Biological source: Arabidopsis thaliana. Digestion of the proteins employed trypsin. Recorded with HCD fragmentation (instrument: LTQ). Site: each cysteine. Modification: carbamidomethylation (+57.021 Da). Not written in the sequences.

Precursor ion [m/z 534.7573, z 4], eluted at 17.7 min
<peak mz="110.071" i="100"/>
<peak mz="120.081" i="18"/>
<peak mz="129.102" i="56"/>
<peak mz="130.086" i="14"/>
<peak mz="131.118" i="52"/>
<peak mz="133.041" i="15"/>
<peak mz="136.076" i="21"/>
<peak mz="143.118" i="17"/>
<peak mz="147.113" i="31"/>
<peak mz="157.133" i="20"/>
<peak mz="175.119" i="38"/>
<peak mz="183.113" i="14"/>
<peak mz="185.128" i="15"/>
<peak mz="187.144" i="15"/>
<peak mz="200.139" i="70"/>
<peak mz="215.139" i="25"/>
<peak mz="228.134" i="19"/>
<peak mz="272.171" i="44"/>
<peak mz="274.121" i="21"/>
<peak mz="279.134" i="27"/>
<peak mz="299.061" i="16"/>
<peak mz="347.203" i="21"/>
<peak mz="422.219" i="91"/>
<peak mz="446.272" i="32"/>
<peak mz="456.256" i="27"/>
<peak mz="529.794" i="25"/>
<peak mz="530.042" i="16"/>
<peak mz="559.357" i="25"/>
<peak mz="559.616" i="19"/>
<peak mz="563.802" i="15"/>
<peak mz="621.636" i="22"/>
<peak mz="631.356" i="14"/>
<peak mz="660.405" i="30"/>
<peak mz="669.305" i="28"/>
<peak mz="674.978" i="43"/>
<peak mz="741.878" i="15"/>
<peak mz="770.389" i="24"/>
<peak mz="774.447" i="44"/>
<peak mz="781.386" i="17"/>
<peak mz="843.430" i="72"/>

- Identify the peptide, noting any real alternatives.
  LCADHGPCVSGAHNTIVTAR (0.99)

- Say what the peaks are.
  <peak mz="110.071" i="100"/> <imm. H>
<peak mz="120.081" i="18"/> <?>
<peak mz="129.102" i="56"/> <?>
<peak mz="130.086" i="14"/> <?>
<peak mz="131.118" i="52"/> <?>
<peak mz="133.041" i="15"/> <?>
<peak mz="136.076" i="21"/> <?>
<peak mz="143.118" i="17"/> <?>
<peak mz="147.113" i="31"/> <?>
<peak mz="157.133" i="20"/> <?>
<peak mz="175.119" i="38"/> <y1>
<peak mz="183.113" i="14"/> <?>
<peak mz="185.128" i="15"/> <?>
<peak mz="187.144" i="15"/> <?>
<peak mz="200.139" i="70"/> <?>
<peak mz="215.139" i="25"/> <?>
<peak mz="228.134" i="19"/> <?>
<peak mz="272.171" i="44"/> <?>
<peak mz="274.121" i="21"/> <b2>
<peak mz="279.134" i="27"/> <?>
<peak mz="299.061" i="16"/> <?>
<peak mz="347.203" i="21"/> <y3>
<peak mz="422.219" i="91"/> <?>
<peak mz="446.272" i="32"/> <y4>
<peak mz="456.256" i="27"/> <y8++>
<peak mz="529.794" i="25"/> <?>
<peak mz="530.042" i="16"/> <?>
<peak mz="559.357" i="25"/> <y5>
<peak mz="559.616" i="19"/> <y16+++>
<peak mz="563.802" i="15"/> <y11++>
<peak mz="621.636" i="22"/> <y18+++>
<peak mz="631.356" i="14"/> <?>
<peak mz="660.405" i="30"/> <y6>
<peak mz="669.305" i="28"/> <?>
<peak mz="674.978" i="43"/> <y19+++>
<peak mz="741.878" i="15"/> <y14++>
<peak mz="770.389" i="24"/> <y15++>
<peak mz="774.447" i="44"/> <y7>
<peak mz="781.386" i="17"/> <?>
<peak mz="843.430" i="72"/> <?>

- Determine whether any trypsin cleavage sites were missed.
  None.